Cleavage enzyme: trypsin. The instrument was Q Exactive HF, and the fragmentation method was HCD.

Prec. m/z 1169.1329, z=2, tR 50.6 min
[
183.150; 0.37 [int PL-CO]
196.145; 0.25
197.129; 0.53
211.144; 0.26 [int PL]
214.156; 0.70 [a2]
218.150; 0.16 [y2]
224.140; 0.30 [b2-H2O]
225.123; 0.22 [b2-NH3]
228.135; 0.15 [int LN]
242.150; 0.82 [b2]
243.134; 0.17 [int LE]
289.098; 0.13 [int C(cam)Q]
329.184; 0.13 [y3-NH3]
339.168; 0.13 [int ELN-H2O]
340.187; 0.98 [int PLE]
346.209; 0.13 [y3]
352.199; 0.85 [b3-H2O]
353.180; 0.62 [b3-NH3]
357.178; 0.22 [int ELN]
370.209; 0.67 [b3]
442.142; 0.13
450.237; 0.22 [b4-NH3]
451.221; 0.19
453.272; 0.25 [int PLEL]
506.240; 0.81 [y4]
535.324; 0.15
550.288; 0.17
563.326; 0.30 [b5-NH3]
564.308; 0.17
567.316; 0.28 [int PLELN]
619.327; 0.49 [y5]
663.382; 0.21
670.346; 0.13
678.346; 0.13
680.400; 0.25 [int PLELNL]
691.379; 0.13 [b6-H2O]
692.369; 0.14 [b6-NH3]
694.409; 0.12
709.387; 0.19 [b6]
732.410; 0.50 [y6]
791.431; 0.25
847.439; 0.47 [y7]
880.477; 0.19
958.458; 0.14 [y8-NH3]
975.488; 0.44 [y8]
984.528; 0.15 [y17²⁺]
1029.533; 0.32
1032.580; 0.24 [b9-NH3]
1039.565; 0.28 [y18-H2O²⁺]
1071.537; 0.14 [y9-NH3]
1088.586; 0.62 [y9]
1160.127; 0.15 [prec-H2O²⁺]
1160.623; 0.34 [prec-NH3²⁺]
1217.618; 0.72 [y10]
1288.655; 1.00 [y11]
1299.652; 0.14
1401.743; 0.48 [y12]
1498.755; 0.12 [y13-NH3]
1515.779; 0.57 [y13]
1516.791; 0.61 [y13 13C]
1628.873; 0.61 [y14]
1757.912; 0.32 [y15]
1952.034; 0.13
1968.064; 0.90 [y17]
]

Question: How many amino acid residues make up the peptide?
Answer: Residues: 20.

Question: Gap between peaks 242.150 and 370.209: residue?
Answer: Gap of 128.059 observed, consistent with residue mass 128.059 for glutamine (Q).

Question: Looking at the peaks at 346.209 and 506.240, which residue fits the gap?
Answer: Between the peaks lies a gap of 160.031, matching cysteine (C) with carbamidomethylation, for which the residue mass is 160.031.

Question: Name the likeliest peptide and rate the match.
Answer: QIQPLELNLAELQDLLC(cam)QAK
ID confidence: 0.99

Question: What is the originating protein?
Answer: Microtubule-actin cross-linking factor 1 (A0A4X1VUN3), residues 3391 to 3410; the same sequence is also encoded elsewhere (other genes: 62).

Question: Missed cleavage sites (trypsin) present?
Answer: Zero missed sites.

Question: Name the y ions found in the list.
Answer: y2, y3, y4, y5, y6, y7, y8, y9, y10, y11, y12, y13, y14, y15 and y17.